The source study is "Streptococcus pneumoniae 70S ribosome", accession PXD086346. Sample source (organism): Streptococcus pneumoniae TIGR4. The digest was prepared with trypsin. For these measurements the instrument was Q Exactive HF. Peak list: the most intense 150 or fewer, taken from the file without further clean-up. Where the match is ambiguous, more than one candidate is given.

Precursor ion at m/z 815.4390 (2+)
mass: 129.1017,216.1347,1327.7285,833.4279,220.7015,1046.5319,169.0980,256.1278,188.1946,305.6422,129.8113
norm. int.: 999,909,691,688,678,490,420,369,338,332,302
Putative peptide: SKSPALNVGYNSHKK
Reliability: 0.90
Chemical formula: C71H116N22O22 | Calculated mass: 1628.8635 Da | Precursor mass error: -0.0 ppm | Matched intensity: 73% | Backbone bonds with an ion: 4 of 14 | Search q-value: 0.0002 | From protein: Small ribosomal subunit protein uS12 (rpsL, P0A4A7) | Protein positions: 19-33 | Order not fixed by the main ion series: S1-K2, P4-L6, N7-V8, G9-K15
What each peak is:
833.4279	y7
1046.5319	y9
1327.7285	y12
216.1347	b2
129.1017	y1-H2O
169.0980	int. PA
256.1278	int. SPA